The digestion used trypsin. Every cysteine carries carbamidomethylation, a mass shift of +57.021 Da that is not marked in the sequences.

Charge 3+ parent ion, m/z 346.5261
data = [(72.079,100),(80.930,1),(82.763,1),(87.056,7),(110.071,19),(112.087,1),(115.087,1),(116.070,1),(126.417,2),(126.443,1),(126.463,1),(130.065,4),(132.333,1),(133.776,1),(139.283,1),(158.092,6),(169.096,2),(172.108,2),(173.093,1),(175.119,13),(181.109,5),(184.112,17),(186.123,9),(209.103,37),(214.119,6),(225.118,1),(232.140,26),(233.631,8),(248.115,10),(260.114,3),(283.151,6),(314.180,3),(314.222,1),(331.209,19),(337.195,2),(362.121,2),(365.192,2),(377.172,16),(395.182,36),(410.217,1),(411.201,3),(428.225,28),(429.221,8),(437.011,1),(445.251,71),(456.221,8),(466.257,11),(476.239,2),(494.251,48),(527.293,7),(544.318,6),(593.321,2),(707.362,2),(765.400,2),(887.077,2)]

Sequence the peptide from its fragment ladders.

Precursor record: m/z 346.5261 | charge 3+ | neutral mass 1036.556 Da.

y series, read from the C-terminus, starting from water plus a proton (19.018):
y1 175.119: +156.101 = R
y2 232.140: +57.021 = G
y3 331.209: +99.069 = V
y4 445.251: +114.042 = N
y5 544.318: +99.067 = V
Remaining mass between the last y ion and MH+: 493.25 = a gap, left open

b ladder as read from the N-terminus, with a proton (1.007) as the base:
b2 209.103: +208.096 = a gap that may be A + H (this step gives no order)
b3 395.182: +186.079 = W
b4 494.251: +99.069 = V
b5 593.321: +99.070 = V
b6 707.362: +114.041 = N
(MH+ - H2O) less the final b ion: 312.19 = a mass that would fit R + R

What the steps support is (208.096 Da)WVVNVGR; they leave the rest open.

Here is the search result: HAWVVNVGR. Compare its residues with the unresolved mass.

- HA: calculated 208.096, observed 208.096
The whole peptide comes to 1036.557 Da, against 1036.556 measured.

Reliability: 99%
Matched peaks:
- 175.119: y1
- 232.140: y2
- 331.209: y3
- 445.251: y4
- 544.318: y5
- 209.103: b2
- 395.182: b3
- 494.251: b4
- 593.321: b5
- 707.362: b6
- 158.092: y1-NH3
- 314.180: y3-NH3
- 428.225: y4-NH3
- 527.293: y5-NH3
- 377.172: b3-H2O
- 476.239: b4-H2O
- 181.109: a2
- 466.257: a4
- 186.123: internal VN-CO
- 214.119: internal VN
- 72.079: imm V
- 87.056: imm N
- 110.071: imm H
- 112.087: imm R-NH3